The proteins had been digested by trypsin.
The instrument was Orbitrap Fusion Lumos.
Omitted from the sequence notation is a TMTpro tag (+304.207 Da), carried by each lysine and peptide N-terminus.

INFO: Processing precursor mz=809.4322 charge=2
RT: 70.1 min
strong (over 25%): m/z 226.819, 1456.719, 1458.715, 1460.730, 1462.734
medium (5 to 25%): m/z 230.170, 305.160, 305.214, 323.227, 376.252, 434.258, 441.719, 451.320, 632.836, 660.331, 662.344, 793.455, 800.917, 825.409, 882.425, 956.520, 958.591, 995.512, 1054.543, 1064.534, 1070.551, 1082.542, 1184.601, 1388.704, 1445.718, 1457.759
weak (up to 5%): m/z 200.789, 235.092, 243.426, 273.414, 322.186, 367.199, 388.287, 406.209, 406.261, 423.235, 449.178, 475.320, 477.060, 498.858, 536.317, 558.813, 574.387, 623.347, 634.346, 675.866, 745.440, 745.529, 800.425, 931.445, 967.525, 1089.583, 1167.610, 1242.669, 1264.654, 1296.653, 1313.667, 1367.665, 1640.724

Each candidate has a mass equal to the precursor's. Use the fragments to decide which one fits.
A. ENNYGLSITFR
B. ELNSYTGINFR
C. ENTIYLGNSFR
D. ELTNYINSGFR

Best fit: A
The counts of b and y ions that match are 14 for A, 4 for B, 5 for C and 4 for D.

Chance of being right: 99%
Fragment assignments: y2-NH3 (305.160); intact tag (305.214); y2 (322.186); y3-NH3 (406.209); a1 (406.261); y3 (423.235); b1 (434.258); internal-NNYG (449.178); y4 (536.317); y5 (623.347); a3 (634.346); b3 (662.344); y7 (793.455); parent-H2O++ (800.425); parent-NH3++ (800.917); b4 (825.409); b5 (882.425); y8 (956.520); b6 (995.512); a7 (1054.543); b7-H2O (1064.534); y9 (1070.551); b7 (1082.542); y10 (1184.601)
Probable co-eluting peptide: AVVLGVDIENER, 2+, precursor 809.46. Ions: b2 (475.320); b3 (574.387); y5 (660.331); y8 (931.445); b7 (958.591); y11 (1242.669)